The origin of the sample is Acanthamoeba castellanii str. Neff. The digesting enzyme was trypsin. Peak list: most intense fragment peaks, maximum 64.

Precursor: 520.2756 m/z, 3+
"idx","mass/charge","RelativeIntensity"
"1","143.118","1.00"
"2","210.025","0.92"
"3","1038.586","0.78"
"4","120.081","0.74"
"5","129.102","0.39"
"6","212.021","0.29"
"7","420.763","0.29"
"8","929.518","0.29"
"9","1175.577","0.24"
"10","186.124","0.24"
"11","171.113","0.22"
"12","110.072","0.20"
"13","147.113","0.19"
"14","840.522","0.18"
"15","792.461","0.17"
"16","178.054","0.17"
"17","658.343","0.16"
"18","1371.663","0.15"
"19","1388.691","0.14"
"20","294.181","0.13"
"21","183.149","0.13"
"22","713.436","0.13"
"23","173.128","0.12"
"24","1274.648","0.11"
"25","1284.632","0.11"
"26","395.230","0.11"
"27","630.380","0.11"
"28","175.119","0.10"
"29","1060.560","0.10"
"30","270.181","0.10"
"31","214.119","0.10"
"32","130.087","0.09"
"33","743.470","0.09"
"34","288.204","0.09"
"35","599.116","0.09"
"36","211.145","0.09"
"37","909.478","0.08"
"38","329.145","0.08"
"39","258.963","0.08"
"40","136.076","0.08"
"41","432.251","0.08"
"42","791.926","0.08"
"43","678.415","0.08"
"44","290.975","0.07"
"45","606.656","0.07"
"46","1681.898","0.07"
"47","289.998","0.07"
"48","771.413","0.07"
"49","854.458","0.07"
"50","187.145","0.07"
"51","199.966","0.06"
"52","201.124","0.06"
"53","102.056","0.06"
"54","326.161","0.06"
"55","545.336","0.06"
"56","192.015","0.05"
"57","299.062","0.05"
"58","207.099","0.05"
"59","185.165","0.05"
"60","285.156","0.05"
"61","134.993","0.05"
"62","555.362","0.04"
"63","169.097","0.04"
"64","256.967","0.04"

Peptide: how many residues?
Residue count: 14.

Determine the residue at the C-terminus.
Lysine, K.

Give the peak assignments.
147.11 y_1; 294.18 y_2; 395.23 y_3; 678.42 y_6; 792.46 y_7; 929.52 y_8; 1060.56 y_9; 1175.58 y_10; 1274.65 y_11; 1388.69 y_12; 171.11 b_2; 285.16 b_3; 129.10 y_1-H2O; 130.09 y_1-NH3; 1371.66 y_12-NH3; 143.12 a_2; 329.15 int(NVD); 110.07 imm(H); 120.08 imm(F)

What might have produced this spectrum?
1. GINVDMHNALVTFK | 99%